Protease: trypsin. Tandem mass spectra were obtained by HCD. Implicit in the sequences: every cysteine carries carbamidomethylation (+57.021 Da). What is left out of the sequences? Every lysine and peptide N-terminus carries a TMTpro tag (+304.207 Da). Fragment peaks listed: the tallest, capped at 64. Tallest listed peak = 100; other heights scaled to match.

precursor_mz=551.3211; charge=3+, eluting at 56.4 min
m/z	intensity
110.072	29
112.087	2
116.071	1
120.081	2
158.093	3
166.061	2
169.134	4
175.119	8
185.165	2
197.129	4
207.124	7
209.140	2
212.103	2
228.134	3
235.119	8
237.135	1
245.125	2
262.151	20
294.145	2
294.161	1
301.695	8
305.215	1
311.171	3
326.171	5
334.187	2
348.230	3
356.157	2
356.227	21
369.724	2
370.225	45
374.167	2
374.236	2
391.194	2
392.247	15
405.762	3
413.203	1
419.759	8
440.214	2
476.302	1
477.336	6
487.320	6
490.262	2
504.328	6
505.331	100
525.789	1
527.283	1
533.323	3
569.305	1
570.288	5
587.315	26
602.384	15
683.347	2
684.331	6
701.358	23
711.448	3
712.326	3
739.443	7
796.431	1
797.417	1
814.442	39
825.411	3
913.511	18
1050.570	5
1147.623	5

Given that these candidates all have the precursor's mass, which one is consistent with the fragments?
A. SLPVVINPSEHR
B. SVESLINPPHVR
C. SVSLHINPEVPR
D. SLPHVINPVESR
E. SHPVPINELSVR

Option D: SLPHVINPVESR.

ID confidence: 0.99
Peak annotations:
m/z 110.07: Imm-H
m/z 112.09: Imm-R-NH3
m/z 158.09: y1-NH3
m/z 169.13: int(PV-CO)
m/z 175.12: y1
m/z 197.13: int(PV)
m/z 207.12: int(PH-CO)
m/z 209.14: int(HV-CO)
m/z 212.10: int(NP)
m/z 228.13: int(IN)
m/z 235.12: int(PH)
m/z 237.14: int(HV)
m/z 245.13: y2-NH3
m/z 262.15: y2
m/z 294.16: y5²⁺
m/z 305.22: whole tag
m/z 311.17: int(NPV)
m/z 326.17: int(PVE)
m/z 334.19: int(PHV)
m/z 370.23: b4²⁺
m/z 374.17: y3-NH3
m/z 391.19: y3
m/z 392.25: b1
m/z 413.20: int(PVES)
m/z 419.76: b5²⁺
m/z 440.21: int(NPVE)
m/z 476.30: b6²⁺
m/z 477.34: a2
m/z 487.32: b2-H2O
m/z 490.26: y4
m/z 505.33: b2
m/z 525.79: y9²⁺
m/z 533.32: b7²⁺
m/z 569.31: y5-H2O
m/z 570.29: y5-NH3
m/z 587.32: y5
m/z 602.38: b3
m/z 683.35: y6-H2O
m/z 684.33: y6-NH3
m/z 701.36: y6
m/z 711.45: a4
m/z 739.44: b4
m/z 796.43: y7-H2O
m/z 797.42: y7-NH3
m/z 814.44: y7
m/z 913.51: y8
m/z 1050.57: y9
m/z 1147.62: y10